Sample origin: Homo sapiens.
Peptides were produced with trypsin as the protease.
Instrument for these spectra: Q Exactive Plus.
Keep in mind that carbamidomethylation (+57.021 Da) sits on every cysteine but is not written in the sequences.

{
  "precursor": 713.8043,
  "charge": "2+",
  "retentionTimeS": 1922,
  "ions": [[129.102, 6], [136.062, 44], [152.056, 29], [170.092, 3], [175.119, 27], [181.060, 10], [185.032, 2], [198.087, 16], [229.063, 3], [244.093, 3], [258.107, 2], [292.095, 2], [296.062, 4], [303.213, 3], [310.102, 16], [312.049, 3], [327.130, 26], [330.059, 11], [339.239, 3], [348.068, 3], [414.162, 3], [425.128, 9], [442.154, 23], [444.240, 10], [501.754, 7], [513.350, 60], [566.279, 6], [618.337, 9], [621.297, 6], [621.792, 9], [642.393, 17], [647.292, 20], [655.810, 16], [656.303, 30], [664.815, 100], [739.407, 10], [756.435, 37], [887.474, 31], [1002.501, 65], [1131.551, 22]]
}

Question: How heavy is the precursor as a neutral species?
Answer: It is 1425.594 Da, since (m/z − 1.00728) × 2 gives that value.

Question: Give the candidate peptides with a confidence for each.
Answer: S[+79.9663]QEDMNEPLKR
Confidence: firm
Other contenders: nothing close

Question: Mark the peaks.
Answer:
ion	m/z
precursor-98^2+	664.815
y8	1002.501
y4	513.350
y6	756.435
y7	887.474
y1	175.119
b3-98	327.130
b4-98	442.154
y9	1131.551
y5	642.393
b2-98	198.087
y6-17	739.407
y7^2+	444.240
y10-17^2+	621.792
y8^2+	501.754
y10-18^2+	621.297
y9^2+	566.279
b2	296.062
internal-PLK	339.239
y2	303.213
internal-NE	244.093
internal-QE	258.107

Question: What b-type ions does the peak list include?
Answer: b2.

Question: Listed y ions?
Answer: y1, y2, y4, y5, y6, y7, y8 and y9.

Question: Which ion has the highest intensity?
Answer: The m/z 664.815 peak is precursor-98^2+, meaning the whole peptide after loss of phosphoric acid.

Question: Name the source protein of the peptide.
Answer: CLIP-associating protein 2 (CLASP2, O75122), residues 955 to 965.